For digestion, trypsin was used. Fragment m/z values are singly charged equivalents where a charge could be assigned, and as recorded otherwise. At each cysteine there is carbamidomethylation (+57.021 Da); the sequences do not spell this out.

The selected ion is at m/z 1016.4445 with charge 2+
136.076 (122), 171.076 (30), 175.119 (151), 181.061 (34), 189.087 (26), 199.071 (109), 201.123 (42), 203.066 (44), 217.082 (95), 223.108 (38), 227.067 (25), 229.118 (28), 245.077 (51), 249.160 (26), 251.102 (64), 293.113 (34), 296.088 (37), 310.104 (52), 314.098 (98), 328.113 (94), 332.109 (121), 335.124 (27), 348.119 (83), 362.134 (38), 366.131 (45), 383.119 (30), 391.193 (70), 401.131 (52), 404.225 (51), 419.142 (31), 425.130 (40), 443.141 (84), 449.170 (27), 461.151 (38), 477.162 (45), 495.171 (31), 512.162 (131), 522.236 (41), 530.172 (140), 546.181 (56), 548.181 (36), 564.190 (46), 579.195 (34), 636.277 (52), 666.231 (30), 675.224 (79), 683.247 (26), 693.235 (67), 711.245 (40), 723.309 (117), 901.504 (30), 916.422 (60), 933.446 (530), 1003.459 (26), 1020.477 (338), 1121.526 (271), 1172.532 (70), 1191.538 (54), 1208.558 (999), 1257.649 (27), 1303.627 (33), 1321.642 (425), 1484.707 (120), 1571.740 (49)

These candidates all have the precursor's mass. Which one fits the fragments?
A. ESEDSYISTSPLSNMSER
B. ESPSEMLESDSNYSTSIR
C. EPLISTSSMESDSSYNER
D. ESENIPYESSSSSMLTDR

A.

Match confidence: confident, 98%
Assigned peaks: 136.076 (imm(Y)) | 175.119 (y1) | 189.087 (a2) | 199.071 (b2-18) | 201.123 (internal IS) | 203.066 (internal DS) | 217.082 (b2) | 223.108 (internal SY-28) | 227.067 (internal ED-18) | 245.077 (internal ED) | 251.102 (internal SY) | 314.098 (internal SED-18) | 328.113 (b3-18) | 332.109 (internal SED) | 348.119 (internal DSY-18) | 366.131 (internal DSY) | 391.193 (y3) | 419.142 (internal SEDS) | 443.141 (b4-18) | 461.151 (b4) | 495.171 (internal EDSY) | 522.236 (y4) | 530.172 (b5-18) | 548.181 (b5) | 636.277 (y5) | 683.247 (a6) | 693.235 (b6-18) | 711.245 (b6) | 723.309 (y6) | 916.422 (y8-17) | 933.446 (y8) | 1003.459 (y9-17) | 1020.477 (y9) | 1121.526 (y10) | 1191.538 (y11-17) | 1208.558 (y11) | 1303.627 (y12-18) | 1321.642 (y12) | 1484.707 (y13) | 1571.740 (y14)